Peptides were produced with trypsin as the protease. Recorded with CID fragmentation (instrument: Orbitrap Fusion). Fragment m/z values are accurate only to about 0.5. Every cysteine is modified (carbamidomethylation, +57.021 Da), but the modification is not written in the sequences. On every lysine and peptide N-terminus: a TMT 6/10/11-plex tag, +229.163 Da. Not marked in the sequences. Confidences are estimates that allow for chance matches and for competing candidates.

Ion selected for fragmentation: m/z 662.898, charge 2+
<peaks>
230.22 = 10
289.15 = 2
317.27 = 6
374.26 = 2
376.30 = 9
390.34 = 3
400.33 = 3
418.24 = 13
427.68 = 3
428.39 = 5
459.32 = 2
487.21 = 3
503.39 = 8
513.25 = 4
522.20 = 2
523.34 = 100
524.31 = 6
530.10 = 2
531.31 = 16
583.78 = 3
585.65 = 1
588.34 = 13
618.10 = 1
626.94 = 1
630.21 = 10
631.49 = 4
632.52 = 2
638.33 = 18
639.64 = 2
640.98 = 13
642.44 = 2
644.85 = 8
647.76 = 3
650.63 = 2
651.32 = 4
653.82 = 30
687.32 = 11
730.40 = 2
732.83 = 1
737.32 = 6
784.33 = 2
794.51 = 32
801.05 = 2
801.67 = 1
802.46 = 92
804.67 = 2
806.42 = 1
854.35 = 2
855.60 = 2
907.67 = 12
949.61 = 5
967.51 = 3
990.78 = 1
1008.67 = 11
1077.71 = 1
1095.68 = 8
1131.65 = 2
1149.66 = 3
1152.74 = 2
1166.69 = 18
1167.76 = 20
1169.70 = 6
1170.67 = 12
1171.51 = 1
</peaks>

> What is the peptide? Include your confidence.
STIGVDFK - 99%

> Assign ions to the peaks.
376.30 y1 +K; 523.34 y2 +F; 638.33 y3 +D; 737.32 y4 +V; 794.51 y5 +G; 907.67 y6 +I; 1008.67 y7 +T; 317.27 b1 +S; 418.24 b2 +T; 531.31 b3 +I; 588.34 b4 +G; 687.32 b5 +V; 802.46 b6 +D; 949.61 b7 +F; 400.33 b2-H2O; 513.25 b3-H2O; 784.33 b6-H2O; 289.15 a1; 390.34 a2; 503.39 a3; 653.82 prec-H2O(2+); 524.31 y2+i

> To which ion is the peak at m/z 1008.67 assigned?
At m/z 1008.67 the ion is y7, which denotes the last 7 residues (TIGVDFK), charge 1+.

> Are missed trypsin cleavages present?
Missed sites: 0.

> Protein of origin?
Ras-related protein Rab-1A (PAPYR_3718, A0ABQ8UNY9), residues 38 to 45.